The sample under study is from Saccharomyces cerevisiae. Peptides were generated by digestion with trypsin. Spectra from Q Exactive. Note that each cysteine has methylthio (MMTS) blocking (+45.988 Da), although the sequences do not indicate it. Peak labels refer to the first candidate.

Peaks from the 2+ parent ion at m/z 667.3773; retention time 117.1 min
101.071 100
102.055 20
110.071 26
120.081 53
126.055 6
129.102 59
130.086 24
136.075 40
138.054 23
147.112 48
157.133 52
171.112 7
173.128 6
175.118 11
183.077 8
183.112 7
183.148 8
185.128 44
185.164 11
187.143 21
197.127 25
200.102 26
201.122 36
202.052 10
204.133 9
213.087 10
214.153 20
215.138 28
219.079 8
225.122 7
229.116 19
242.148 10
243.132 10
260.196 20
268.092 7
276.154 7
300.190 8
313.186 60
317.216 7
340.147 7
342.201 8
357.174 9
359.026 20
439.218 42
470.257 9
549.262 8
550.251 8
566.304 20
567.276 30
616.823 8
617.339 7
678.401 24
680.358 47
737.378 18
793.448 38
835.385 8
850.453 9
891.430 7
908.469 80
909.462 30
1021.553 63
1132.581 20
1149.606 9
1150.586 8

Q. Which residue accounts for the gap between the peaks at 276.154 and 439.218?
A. Gap: 163.064 | Match: tyrosine (Y) | Residue mass: 163.063

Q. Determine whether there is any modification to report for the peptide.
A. No, nothing to report.

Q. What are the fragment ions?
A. 147.11 is y1 +K | 276.15 is y2 +E | 439.22 is y3 +Y | 567.28 is y4 +Q | 680.36 is y5 +L | 793.45 is y6 +I | 908.47 is y7 +D | 1021.55 is y8 +I | 1149.61 is y9 +Q | 185.13 is b2 +LA | 313.19 is b3 +Q | 129.10 is y1-H2O | 130.09 is y1-NH3 | 549.26 is y4-H2O | 550.25 is y4-NH3 | 1132.58 is y9-NH3 | 566.30 is y9-H2O++ | 157.13 is a2 | 200.10 is AQ internal | 201.12 is ID-CO internal | 214.15 is QI-CO internal | 229.12 is ID internal | 242.15 is QI internal | 342.20 is IDI internal | 357.17 is QID internal | 470.26 is QIDI internal | 101.07 is imm Q | 102.06 is imm E | 136.08 is imm Y

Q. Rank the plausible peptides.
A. LAQIDILQYEK - high, 90%

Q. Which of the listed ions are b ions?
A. b2 and b3.

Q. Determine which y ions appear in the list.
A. y1, y2, y3, y4, y5, y6, y7, y8 and y9.